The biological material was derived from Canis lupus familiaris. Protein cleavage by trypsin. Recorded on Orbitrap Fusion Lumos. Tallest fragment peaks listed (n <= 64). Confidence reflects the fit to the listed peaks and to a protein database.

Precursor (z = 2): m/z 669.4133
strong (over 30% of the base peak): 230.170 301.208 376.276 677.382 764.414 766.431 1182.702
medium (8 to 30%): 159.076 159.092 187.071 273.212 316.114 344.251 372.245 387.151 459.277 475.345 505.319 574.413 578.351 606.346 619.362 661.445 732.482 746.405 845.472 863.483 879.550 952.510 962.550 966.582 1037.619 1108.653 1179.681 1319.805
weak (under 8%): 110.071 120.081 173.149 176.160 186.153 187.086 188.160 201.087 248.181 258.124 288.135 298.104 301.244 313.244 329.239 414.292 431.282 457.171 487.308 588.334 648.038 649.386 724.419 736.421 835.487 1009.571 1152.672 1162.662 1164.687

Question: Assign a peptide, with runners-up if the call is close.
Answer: [+229.1629]-AASFASVVK[+229.1629]
Estimated confidence: 0.99

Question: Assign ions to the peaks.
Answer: 376.276 is y1, 475.345 is y2, 574.413 is y3, 661.445 is y4, 732.482 is y5, 879.550 is y6, 966.582 is y7, 1037.619 is y8, 301.208 is b1, 372.245 is b2, 459.277 is b3, 606.346 is b4, 677.382 is b5, 764.414 is b6, 863.483 is b7, 962.550 is b8, 588.334 is b4-H2O, 746.405 is b6-H2O, 845.472 is b7-H2O, 273.212 is a1, 344.251 is a2, 431.282 is a3, 578.351 is a4, 649.386 is a5, 736.421 is a6, 835.487 is a7, 159.076 is internal-AS, 120.081 is imm(F), 230.170 is tag ion

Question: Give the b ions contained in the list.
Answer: b1, b2, b3, b4, b5, b6, b7 and b8.

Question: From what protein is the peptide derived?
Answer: Actin cross-linking family 7 (MACF1, A0A8C0TGK1), residues 3817 to 3825.